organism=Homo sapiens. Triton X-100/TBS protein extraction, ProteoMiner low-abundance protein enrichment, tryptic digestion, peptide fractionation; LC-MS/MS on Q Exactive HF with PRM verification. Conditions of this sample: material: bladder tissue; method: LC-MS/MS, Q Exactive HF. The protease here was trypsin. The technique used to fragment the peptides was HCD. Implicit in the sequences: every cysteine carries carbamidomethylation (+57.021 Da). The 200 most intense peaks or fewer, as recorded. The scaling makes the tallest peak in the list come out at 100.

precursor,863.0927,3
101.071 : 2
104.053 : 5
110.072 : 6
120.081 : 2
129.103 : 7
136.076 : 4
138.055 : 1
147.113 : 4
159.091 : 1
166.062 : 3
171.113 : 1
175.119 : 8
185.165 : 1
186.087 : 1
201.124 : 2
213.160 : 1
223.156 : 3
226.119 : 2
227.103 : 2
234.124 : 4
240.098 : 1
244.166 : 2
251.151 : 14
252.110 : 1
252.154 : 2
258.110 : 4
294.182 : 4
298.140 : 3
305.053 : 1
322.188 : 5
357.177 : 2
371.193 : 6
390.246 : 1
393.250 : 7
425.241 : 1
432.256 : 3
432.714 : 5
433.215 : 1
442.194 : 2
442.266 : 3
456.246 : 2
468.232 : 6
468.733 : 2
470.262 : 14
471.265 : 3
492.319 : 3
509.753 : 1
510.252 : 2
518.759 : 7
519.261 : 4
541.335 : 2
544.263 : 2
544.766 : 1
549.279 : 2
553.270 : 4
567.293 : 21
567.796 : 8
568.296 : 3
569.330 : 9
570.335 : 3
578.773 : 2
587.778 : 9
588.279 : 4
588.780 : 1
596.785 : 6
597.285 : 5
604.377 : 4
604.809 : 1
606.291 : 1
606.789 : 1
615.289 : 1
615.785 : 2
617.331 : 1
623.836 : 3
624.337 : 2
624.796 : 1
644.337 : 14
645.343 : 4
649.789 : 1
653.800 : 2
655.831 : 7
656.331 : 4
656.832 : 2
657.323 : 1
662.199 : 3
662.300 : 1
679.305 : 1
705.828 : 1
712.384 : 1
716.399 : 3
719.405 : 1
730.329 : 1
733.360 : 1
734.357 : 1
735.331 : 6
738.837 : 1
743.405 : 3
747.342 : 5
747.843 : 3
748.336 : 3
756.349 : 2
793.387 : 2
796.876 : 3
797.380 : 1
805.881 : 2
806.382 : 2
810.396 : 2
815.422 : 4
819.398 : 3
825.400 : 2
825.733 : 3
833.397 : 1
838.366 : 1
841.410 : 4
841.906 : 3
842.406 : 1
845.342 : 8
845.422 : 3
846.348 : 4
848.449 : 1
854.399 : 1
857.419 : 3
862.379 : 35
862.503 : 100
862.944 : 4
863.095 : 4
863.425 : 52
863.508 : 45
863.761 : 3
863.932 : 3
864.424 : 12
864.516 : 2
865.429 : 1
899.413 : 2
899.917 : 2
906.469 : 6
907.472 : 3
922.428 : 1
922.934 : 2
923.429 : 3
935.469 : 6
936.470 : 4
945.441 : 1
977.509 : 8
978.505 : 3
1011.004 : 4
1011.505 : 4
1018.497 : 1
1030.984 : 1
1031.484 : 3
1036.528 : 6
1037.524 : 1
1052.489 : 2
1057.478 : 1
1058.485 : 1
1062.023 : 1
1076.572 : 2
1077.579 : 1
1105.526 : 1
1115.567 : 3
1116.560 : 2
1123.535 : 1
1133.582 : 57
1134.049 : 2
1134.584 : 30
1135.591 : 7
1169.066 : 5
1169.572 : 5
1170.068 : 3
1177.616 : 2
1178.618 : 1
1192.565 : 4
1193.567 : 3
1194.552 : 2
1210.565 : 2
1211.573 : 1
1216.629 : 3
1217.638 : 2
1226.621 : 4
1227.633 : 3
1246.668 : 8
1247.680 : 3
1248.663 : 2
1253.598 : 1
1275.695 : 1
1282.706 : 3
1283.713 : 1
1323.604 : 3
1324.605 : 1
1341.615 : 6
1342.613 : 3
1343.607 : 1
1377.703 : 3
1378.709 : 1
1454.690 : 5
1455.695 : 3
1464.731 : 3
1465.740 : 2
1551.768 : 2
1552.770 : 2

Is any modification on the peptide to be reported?
No.

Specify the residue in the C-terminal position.
Arginine (R).

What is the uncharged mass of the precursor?
(m/z − 1.00728) × 3 = 2586.256 Da.

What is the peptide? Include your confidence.
LHAGSTPEAATSSMLPTSEDTLSKR
Assignment confidence: 99%
Alternative assignments: none close

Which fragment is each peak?
175.119 y1
390.246 y3
604.377 y5
719.405 y6
848.449 y7
1036.528 y9
1133.582 y10
1246.668 y11
623.836 y11 2+
1377.703 y12
1464.731 y13
1011.004 y19 2+
1169.066 y23 2+
825.400 y24 3+
251.151 b2
322.188 b3
567.293 b6
793.387 b8
432.714 b9 2+
935.469 b10
468.232 b10 2+
518.759 b11 2+
1123.535 b12
1210.565 b13
1341.615 b14
1454.690 b15
1551.768 b16
294.182 y5-NH3 2+
510.252 y9-NH3 2+
1115.567 y10-H2O
549.279 b6-H2O
1018.497 b11-H2O
509.753 b11-H2O 2+
1105.526 b12-H2O
553.270 b12-H2O 2+
1192.565 b13-H2O
596.785 b13-H2O 2+
1323.604 b14-H2O
662.300 b14-H2O 2+
223.156 a2
857.419 parent-NH3 3+
863.095 parent 3+
201.124 LS internal
227.103 PE internal
298.140 PEA internal
104.053 immonium M
110.072 immonium H
252.154 b2 isotope
433.215 b9 2+ isotope
468.733 b10 2+ isotope
519.261 b11 2+ isotope
568.296 b6 isotope
597.285 b13-H2O 2+ isotope
624.337 y11 2+ isotope
825.733 y24 3+ isotope
936.470 b10 isotope
1011.505 y19 2+ isotope
1037.524 y9 isotope
1134.584 y10 isotope
1135.591 y10 2nd isotope
1169.572 y23 2+ isotope
1170.068 y23 2+ 2nd isotope
1193.567 b13-H2O isotope
1211.573 b13 isotope
1247.680 y11 isotope
1324.605 b14-H2O isotope
1342.613 b14 isotope
1343.607 b14 2nd isotope
1378.709 y12 isotope
1455.695 b15 isotope
1465.740 y13 isotope
1552.770 b16 isotope